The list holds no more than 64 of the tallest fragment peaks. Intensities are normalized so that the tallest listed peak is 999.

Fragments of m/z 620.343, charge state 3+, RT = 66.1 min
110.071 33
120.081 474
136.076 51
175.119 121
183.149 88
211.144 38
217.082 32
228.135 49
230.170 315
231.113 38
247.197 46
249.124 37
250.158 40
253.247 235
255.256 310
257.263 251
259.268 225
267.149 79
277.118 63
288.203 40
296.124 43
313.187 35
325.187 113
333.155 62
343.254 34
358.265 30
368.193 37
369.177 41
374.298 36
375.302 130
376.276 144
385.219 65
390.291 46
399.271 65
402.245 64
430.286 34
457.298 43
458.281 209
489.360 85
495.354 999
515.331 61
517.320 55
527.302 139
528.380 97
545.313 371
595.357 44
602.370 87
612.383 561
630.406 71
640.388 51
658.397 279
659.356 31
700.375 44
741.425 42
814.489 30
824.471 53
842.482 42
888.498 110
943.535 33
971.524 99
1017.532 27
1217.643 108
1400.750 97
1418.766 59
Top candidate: [TMT6plex]-K[Succinyl]SLPSEFEPINLR
Estimated confidence: 90%
Mods: a TMT 6/10/11-plex tag on the N-terminus and succinylation on K1
Formula: C81[13C]4H136N19[15N]O26
Intensity explained: 51%
Cleavages seen: 11 of 12
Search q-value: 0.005
Measured neutral mass: 1858.007 Da
Order taken from the database: P4-S5
Interpreted peaks: [(175.119, "y1"), (288.203, "y2"), (402.245, "y3"), (515.331, "y4"), (612.383, "y5"), (741.425, "y6"), (888.498, "y7"), (1017.532, "y8"), (458.281, "b1"), (545.313, "b2"), (658.397, "b3"), (842.482, "b5"), (971.524, "b6"), (385.219, "y3-NH3"), (595.357, "y5-NH3"), (527.302, "b2-H2O"), (640.388, "b3-H2O"), (824.471, "b5-H2O"), (430.286, "a1"), (517.320, "a2"), (630.406, "a3"), (814.489, "a5"), (943.535, "a6"), (183.149, "int. LP-CO"), (211.144, "int. LP"), (217.082, "int. SE"), (228.135, "int. IN"), (249.124, "int. EF-CO"), (277.118, "int. EF"), (325.187, "int. PIN"), (120.081, "imm. F"), (230.170, "cleaved tag")]

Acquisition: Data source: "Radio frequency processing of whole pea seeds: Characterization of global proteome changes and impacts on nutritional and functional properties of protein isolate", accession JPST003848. The sample under study is from Lathyrus oleraceus subsp. oleraceus. Recorded for this sample: material: seed protein isolate. The peptides result from digestion with trypsin. Spectra from Q Exactive.